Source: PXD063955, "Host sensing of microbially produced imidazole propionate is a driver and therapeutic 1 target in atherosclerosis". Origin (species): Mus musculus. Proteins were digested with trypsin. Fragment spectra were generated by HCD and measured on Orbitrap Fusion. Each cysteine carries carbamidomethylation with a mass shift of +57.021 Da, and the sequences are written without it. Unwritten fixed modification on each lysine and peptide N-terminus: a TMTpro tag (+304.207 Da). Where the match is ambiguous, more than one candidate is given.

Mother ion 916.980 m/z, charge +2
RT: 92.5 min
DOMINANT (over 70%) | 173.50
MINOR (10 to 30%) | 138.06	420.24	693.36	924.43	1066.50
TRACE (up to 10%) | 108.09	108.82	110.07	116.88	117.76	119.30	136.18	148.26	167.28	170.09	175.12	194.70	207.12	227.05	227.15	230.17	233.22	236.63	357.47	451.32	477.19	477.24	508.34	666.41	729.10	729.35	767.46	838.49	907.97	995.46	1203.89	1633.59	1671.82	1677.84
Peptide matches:
- DICACAATGTGK (99%)
Mods: only the fixed ones; Calculated monoisotopic mass: 1831.9418 Da; Share of listed intensity explained: 27%; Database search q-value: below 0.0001; Observed mass: 1831.945 Da; Order taken from the database: I2-C3, A4-C5, G9-T10
Matched peaks: b(1) at 420.24 | y(1) at 451.32 | y(2) at 508.34 | y(4) at 666.41 | b(3) at 693.36 | y(5) at 767.46 | y(6) at 838.49 | p-18^2+ at 907.97 | b(5) at 924.43 | b(6) at 995.46 | b(7) at 1066.50